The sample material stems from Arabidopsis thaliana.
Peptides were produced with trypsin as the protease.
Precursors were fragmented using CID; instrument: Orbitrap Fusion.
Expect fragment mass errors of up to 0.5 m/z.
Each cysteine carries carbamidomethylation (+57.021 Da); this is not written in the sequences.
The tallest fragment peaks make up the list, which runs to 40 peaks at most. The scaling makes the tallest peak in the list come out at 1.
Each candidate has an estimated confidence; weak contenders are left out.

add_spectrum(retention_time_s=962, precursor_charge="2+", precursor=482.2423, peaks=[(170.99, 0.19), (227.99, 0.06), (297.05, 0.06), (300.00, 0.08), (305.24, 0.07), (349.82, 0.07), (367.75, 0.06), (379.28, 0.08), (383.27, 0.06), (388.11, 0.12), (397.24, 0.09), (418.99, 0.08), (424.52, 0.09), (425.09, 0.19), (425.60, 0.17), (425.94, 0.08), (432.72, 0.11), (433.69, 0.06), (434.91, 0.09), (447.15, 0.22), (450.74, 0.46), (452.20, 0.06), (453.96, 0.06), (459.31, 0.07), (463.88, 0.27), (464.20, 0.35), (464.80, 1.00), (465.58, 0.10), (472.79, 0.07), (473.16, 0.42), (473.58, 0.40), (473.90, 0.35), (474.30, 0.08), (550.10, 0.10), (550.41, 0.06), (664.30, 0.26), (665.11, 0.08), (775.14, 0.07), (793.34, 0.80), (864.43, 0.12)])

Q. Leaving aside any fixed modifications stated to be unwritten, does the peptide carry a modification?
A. The answer is no.

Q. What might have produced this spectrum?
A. VAENGTSSAK
Confidence: 99%

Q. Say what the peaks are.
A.
| m/z | ion |
|---|---|
| 793.34 | y8 |
| 473.16 | precursor-H2O++ |
| 664.30 | y7 |
| 170.99 | b2 |
| 864.43 | y9 |
| 388.11 | y8-H2O++ |
| 432.72 | y9++ |
| 550.10 | y6 |
| 397.24 | b4-NH3 or y8++ |
| 665.11 | y7 13C |
| 300.00 | b3 |
| 305.24 | y3 |